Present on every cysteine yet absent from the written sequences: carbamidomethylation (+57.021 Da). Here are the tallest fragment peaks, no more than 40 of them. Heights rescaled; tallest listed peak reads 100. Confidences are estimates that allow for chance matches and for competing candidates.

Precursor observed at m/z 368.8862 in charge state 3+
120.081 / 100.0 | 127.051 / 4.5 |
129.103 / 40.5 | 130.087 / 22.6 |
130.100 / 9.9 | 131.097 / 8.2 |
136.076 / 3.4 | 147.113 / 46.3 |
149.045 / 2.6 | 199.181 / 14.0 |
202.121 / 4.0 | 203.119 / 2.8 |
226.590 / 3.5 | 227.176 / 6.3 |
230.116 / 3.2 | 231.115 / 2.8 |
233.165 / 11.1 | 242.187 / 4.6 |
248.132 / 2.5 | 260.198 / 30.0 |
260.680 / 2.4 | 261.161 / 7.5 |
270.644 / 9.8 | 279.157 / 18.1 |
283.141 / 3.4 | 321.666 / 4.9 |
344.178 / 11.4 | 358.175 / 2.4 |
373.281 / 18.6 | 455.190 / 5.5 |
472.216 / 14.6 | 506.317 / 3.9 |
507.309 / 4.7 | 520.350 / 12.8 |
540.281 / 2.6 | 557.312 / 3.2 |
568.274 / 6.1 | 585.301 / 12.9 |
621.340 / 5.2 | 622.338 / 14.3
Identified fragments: 120.08 -> imm. F; 147.11 -> y1; 129.10 -> y1-18; 260.20 -> y2; 130.09 -> y1-17; 373.28 -> y3; 472.22 -> b5; 199.18 -> int IL-28; 585.30 -> b6; 520.35 -> y4; 233.17 -> int LF-28; 261.16 -> int LF; 227.18 -> int IL; 568.27 -> b6-17; 455.19 -> b5-17; 242.19 -> y2-18; 283.14 -> b3-18; 358.18 -> b4; 260.68 -> y4^2
First choice: GDKGNLFILK (prob. 99%)
Mods: none; Precursor mass error: +2.6 ppm; Explained intensity: 74%; Bond coverage: 6 of 9; Observed mass: 1103.637 Da; Order not fixed by the main ion series: G1-G4

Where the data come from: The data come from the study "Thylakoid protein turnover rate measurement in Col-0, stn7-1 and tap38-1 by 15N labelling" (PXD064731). Species of origin: Arabidopsis thaliana. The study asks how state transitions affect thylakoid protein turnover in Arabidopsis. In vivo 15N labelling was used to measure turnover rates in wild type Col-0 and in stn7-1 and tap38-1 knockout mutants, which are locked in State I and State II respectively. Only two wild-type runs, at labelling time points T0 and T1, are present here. Sample conditions: strain: Col-0; genotype: wild type; treatment: 15N metabolic labelling. The enzyme used for digestion was trypsin. The spectra come from Orbitrap Exploris 240, and fragmentation was by HCD.